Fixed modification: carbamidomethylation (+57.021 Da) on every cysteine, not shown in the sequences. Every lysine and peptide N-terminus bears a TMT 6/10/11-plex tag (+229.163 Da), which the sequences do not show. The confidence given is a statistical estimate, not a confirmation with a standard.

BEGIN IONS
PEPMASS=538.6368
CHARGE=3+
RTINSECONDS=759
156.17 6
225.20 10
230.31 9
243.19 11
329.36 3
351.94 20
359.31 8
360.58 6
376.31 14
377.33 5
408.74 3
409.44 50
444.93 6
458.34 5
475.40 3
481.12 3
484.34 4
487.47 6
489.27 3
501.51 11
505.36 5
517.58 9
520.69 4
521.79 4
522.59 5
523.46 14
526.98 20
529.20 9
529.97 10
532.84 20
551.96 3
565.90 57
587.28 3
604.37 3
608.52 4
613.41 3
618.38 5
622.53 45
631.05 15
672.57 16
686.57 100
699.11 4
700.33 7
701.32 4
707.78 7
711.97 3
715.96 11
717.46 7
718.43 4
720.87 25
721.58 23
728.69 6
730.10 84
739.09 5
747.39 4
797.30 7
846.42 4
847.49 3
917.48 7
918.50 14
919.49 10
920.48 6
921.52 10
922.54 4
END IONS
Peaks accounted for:
mz,ion
156.17,y1 +H
243.19,y2 +S
484.34,y4 +LQ
797.30,y7 +ALE
587.28,b1 +K
351.94,b2++ +D
409.44,b3++ +D
501.51,b5++ +AL
565.90,b6++ +E
622.53,b7++ +L
686.57,b8++ +Q
730.10,b9++ +S
225.20,y2-H2O
720.87,b9-H2O++
532.84,precursor-H2O+++
Hits:
* KDDALELQSH - 0.99
Modified residues: only the fixed ones; Formula: C64[13C]8H118N16[15N]2O23; Precursor mass error: +3.7 ppm; Explained intensity: 57%; Backbone bonds with an ion: 8 of 9; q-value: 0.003; Taxon: Homo sapiens; Measured neutral mass: 1612.889 Da; Cleavage: one end was not made by the enzyme; Order not fixed by the main ion series: A4-L5

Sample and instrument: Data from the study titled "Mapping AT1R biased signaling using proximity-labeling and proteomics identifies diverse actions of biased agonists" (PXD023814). Source organism: Homo sapiens. Sample details: material: cells (streptavidin-enriched proximity-labeled proteins); genotype: doxycycline-inducible AT1R-APEX overexpression; extract: biotin-streptavidin enrichment; method: TMT multiplexed labeling, Orbitrap. Proteolysis: trypsin. Tandem mass spectra were obtained by CID. Fragment tolerance: 0.5 m/z.